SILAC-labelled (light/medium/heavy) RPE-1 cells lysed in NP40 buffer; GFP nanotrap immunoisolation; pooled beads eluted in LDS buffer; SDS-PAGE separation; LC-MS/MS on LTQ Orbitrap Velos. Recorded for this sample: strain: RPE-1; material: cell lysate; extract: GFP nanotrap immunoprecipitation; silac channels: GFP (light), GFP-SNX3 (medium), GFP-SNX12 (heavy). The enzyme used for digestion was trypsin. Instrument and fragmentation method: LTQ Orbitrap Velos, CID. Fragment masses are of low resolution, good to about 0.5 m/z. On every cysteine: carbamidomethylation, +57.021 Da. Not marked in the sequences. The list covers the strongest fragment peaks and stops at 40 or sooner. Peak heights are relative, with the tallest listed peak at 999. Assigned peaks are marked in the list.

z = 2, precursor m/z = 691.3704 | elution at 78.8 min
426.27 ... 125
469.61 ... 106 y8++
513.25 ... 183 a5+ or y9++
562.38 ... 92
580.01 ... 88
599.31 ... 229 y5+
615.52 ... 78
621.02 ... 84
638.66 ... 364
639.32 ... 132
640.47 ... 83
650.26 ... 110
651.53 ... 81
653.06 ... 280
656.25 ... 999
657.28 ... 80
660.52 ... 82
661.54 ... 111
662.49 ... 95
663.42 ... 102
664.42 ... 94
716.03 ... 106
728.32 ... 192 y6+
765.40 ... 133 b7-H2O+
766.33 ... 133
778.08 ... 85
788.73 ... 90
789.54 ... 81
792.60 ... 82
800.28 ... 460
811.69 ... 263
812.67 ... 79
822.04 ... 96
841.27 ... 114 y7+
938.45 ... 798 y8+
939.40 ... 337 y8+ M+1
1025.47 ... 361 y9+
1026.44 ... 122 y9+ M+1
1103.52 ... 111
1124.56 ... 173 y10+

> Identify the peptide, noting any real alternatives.
EQVSPLETTLEK[Label:13C(6)15N(2)] (high)